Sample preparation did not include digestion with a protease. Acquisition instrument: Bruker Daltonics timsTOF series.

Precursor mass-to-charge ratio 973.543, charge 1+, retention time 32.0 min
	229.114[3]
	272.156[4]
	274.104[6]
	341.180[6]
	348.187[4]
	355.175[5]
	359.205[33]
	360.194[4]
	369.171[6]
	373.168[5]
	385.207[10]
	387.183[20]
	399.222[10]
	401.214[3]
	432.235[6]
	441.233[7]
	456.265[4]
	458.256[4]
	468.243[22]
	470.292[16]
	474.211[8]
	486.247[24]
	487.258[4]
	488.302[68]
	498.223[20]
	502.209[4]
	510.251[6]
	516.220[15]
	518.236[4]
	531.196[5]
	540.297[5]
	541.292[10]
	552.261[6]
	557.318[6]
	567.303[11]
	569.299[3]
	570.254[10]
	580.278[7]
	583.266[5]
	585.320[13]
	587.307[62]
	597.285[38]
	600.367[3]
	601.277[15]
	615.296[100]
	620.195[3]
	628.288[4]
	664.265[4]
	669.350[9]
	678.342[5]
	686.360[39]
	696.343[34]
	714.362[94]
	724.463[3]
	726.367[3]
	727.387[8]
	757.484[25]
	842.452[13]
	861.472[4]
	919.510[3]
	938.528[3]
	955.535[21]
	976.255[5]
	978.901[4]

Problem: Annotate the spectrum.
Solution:
m/z 488.30: y4
m/z 757.48: y7
m/z 274.10: b3
m/z 387.18: b4
m/z 486.25: b5
m/z 615.30: b6
m/z 714.36: b7
m/z 842.45: b8
m/z 470.29: y4-H2O
m/z 369.17: b4-H2O
m/z 468.24: b5-H2O
m/z 597.29: b6-H2O
m/z 696.34: b7-H2O
m/z 458.26: a5
m/z 587.31: a6
m/z 686.36: a7
m/z 955.54: p-H2O
m/z 229.11: int VE
m/z 399.22: int EGIV
m/z 487.26: b5 iso1

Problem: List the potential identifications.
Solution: SEGIVEVKL
Assignment confidence: 99%

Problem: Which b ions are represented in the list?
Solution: b3, b4, b5, b6, b7 and b8.

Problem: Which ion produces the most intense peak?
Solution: Identity of m/z 615.296: b6 - the first 6 residues (SEGIVE), charge 1+.